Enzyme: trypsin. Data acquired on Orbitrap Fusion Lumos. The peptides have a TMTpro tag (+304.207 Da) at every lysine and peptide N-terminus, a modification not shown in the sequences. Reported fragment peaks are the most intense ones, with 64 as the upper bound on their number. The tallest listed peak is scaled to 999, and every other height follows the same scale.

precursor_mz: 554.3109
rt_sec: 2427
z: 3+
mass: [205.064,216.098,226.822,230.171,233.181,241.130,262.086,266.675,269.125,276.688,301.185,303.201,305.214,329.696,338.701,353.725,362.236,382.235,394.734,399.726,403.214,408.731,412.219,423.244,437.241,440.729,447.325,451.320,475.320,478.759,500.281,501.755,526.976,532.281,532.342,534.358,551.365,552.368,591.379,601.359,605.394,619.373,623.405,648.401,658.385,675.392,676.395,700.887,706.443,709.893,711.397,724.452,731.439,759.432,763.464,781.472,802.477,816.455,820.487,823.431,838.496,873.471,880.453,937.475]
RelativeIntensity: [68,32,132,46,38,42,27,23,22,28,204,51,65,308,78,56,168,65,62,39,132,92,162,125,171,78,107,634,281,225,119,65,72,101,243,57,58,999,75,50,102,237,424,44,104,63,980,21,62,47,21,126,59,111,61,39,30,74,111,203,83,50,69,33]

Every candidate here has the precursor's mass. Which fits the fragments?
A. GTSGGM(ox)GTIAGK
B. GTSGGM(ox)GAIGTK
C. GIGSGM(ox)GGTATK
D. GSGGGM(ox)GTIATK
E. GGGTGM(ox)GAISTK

Choose C, GIGSGM(ox)GGTATK. Per candidate, the matched b and y ions number 2 for A, 4 for B, 15 for C, 5 for D and 4 for E.

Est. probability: 99%
Identified fragments:
y2	552.368
b5	676.395
y1	451.320
y3	623.405
b2	475.320
b3	532.342
b4	619.373
b6	823.431
b1	362.236
y4	724.452
b6-CH4SO	759.432
y6-H2O	820.487
a2	447.325
b5-H2O	658.385
y3-H2O	605.394
y6	838.496
a4	591.379
b7-CH4SO	816.455
b7	880.453
int GM(ox)	205.064
cleaved tag	305.214
y5-H2O²⁺	382.235
y4-H2O	706.443
y5-H2O	763.464
y2-H2O	534.358
y4-H2O²⁺	353.725
y3-H2O²⁺	303.201
b8-CH4SO	873.471
b4-H2O	601.359
a5	648.401
y5	781.472
b8	937.475
int GGT	216.098
y2²⁺	276.688
int GM(ox)G	262.086